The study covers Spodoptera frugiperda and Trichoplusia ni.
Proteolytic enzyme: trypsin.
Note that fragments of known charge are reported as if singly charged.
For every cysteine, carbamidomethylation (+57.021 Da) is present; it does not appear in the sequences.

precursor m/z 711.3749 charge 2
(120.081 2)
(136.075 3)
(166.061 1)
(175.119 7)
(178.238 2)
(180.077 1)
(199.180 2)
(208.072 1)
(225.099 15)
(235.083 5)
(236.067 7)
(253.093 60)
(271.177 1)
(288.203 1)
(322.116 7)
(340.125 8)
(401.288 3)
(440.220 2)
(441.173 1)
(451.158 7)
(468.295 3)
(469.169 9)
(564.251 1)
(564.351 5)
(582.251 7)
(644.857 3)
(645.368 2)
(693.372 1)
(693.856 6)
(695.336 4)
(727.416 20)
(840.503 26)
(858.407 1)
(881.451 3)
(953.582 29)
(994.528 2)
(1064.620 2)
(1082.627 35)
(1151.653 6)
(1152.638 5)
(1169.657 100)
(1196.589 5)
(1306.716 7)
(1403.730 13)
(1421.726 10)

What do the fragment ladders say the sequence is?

Precursor m/z 711.3749, charge 2+, neutral mass 1420.735 Da.

Stepping through the y ions from the C-terminus, beginning from water plus a proton (19.018):
y1 175.119: +156.101 = R
y2 288.203: +113.084 = L/I
y3 401.288: +113.085 = L/I
y4 564.351: +163.063 = Y
y5 727.416: +163.065 = Y
y6 840.503: +113.087 = L/I
y7 953.582: +113.079 = L/I
y8 1082.627: +129.045 = E
y9 1169.657: +87.030 = S
y10 1306.716: +137.059 = H
How far from the last y ion to MH+? 115.03 = D

b series | from N-terminus | start H+ (1.007):
b2 253.093: +252.086 = a mass that would fit D + H
b3 340.125: +87.032 = S
b4 469.169: +129.044 = E
b5 582.251: +113.082 = L/I
b6 695.336: +113.085 = L/I
b7 858.407: +163.071 = Y

The matched peptide reads DHSELLYYILR and has a calculated mass of 1420.735 Da. The steps do not tell L from I, so the letters chosen there are not shown by the ladders.

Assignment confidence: very high, 99%
Annotation: {"y1": 175.119, "y2": 288.203, "y3": 401.288, "y4": 564.351, "y5": 727.416, "y6": 840.503, "y7": 953.582, "y8": 1082.627, "y9": 1169.657, "y10": 1306.716, "b2": 253.093, "b3": 340.125, "b4": 469.169, "b5": 582.251, "b6": 695.336, "b7": 858.407, "y2-NH3": 271.177, "y8-H2O": 1064.620, "y9-H2O": 1151.653, "y9-NH3": 1152.638, "y10-H2O 2+": 644.857, "b2-H2O": 235.083, "b3-H2O": 322.116, "b4-H2O": 451.158, "a2": 225.099, "a4": 441.173, "internal LYY": 440.220, "Y immonium": 136.075}